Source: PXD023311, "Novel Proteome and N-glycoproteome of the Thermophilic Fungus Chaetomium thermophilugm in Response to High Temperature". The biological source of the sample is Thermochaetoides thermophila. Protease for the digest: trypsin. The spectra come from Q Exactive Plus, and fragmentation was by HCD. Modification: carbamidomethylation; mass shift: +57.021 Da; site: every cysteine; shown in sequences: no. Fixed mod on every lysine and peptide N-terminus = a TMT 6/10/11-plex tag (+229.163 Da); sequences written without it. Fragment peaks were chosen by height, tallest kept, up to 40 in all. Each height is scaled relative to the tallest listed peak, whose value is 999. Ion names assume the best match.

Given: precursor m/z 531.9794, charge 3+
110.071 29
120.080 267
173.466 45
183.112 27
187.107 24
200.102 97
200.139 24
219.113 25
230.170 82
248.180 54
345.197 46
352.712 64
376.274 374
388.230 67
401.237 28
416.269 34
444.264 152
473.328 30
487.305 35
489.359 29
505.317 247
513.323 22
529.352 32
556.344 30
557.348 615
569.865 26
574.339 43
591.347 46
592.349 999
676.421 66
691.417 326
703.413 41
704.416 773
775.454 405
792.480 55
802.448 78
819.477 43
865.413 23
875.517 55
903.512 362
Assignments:
y1: 376.274
y2: 505.317
y3: 592.349
y4: 691.417
y5: 819.477
b1: 345.197
b2: 444.264
b3: 557.348
b4: 704.416
b5: 775.454
b6: 903.512
y2-H2O: 487.305
y3-H2O: 574.339
y5-NH3: 802.448
y5-H2O^2+: 401.237
a2: 416.269
a3: 529.352
a4: 676.421
a6: 875.517
int. VS: 187.107
int. AQ: 200.102
int. FA: 219.113
immonium F: 120.080
intact tag: 230.170
Top candidate: DVLFAQVSEK, 0.99
Modifications: only the fixed ones; Chemical formula: C67[13C]8H122N14[15N]2O21; Precursor mass error: -1.0 ppm; Bonds covered: 9 of 9; Neutral mass: 1592.916 Da